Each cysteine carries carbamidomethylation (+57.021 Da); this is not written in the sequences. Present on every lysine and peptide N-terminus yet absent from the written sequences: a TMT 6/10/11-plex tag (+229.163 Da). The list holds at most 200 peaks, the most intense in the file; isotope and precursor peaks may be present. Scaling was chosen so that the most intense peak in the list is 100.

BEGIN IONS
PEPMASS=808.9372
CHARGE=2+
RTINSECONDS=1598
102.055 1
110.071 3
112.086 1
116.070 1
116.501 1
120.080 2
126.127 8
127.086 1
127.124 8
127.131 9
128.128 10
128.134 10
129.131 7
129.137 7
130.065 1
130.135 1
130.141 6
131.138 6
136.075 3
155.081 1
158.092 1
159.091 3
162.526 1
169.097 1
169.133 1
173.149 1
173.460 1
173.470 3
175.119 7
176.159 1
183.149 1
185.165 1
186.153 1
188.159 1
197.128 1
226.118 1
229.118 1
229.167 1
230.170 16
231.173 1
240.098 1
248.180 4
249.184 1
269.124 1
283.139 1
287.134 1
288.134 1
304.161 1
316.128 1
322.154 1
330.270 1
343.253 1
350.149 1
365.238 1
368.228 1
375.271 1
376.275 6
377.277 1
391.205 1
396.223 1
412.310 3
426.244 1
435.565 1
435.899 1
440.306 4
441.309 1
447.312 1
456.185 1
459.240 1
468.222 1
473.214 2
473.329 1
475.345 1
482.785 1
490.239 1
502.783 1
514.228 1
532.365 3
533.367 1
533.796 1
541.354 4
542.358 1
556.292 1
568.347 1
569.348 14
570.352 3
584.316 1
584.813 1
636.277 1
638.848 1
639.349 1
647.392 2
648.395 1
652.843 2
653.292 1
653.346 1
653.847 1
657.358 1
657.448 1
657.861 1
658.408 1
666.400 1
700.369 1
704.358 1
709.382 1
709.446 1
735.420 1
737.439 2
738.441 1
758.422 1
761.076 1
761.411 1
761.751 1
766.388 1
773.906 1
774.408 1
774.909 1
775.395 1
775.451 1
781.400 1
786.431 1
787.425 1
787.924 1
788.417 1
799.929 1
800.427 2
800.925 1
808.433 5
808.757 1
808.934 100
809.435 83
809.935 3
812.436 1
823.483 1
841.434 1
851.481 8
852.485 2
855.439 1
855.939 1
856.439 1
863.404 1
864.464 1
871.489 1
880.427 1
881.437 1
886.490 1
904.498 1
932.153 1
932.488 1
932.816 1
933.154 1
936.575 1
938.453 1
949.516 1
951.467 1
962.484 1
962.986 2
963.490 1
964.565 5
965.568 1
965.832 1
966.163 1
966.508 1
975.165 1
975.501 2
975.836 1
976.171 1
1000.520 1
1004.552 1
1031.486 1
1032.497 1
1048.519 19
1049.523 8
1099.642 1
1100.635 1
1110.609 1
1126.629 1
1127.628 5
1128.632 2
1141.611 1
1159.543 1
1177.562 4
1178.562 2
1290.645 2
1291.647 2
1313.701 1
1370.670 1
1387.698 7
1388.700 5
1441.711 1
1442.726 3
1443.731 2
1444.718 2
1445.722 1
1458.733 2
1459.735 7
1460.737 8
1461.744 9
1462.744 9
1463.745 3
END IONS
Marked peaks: 175.119 y1; 304.161 y2; 490.239 y3; 766.388 y5; 880.427 y6; 951.467 y7; 1048.519 y8; 1177.562 y9; 1290.645 y10; 440.306 b2; 569.348 b3; 666.400 b4; 737.439 b5; 851.481 b6; 964.565 b7; 1127.628 b8; 1313.701 b9; 158.092 y1-NH3; 287.134 y2-NH3; 473.214 y3-NH3; 636.277 y4-NH3; 863.404 y6-NH3; 1031.486 y8-NH3; 1159.543 y9-H2O; 1110.609 b8-NH3; 412.310 a2; 541.354 a3; 709.446 a5; 823.483 a6; 936.575 a7; 799.929 parent-H2O^2; 800.427 parent-NH3^2; 808.934 parent^2; 169.097 internal-PA; 283.139 internal-PAN; 288.134 internal-WE-CO; 316.128 internal-WE; 322.154 internal-YW-CO; 350.149 internal-YW; 396.223 internal-PANI; 102.055 imm E; 112.086 imm R-NH3; 136.075 imm Y; 159.091 imm W; 230.170 intact tag; 126.127 reporter; 127.124 reporter; 127.131 reporter; 128.128 reporter; 128.134 reporter; 129.131 reporter; 129.137 reporter; 130.135 reporter; 130.141 reporter; 131.138 reporter; 231.173 intact tag isotope; 441.309 b2 isotope; 542.358 a3 isotope; 570.352 b3 isotope; 738.441 b5 isotope; 800.925 parent-NH3^2 isotope; 809.435 parent^2 isotope; 809.935 parent^2 2nd isotope; 852.485 b6 isotope; 881.437 y6 isotope; 965.568 b7 isotope; 1032.497 y8-NH3 isotope; 1049.523 y8 isotope; 1128.632 b8 isotope; 1178.562 y9 isotope; 1291.647 y10 isotope
Leading candidate: PLEPANIYWER
Certainty: 99%
Other possibilities: none
Mods: only the fixed ones; Monoisotopic mass: 1615.8561 Da; Error: +2.3 ppm; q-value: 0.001; Protein match: Uncharacterized protein (CTHT_0058120, G0SCR1); Precursor neutral mass: 1615.860 Da; Stretches of unproven order: none

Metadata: The sample was prepared from Thermochaetoides thermophila. The sample: strain: CGMCC 3.17990; material: mycelium; medium: CCM medium; time: 3 days growth; temperature: 30, 50 and 55 °C mixed in one TMT set; fraction: 2. The enzyme used for digestion was trypsin. Acquisition: HCD on Q Exactive Plus.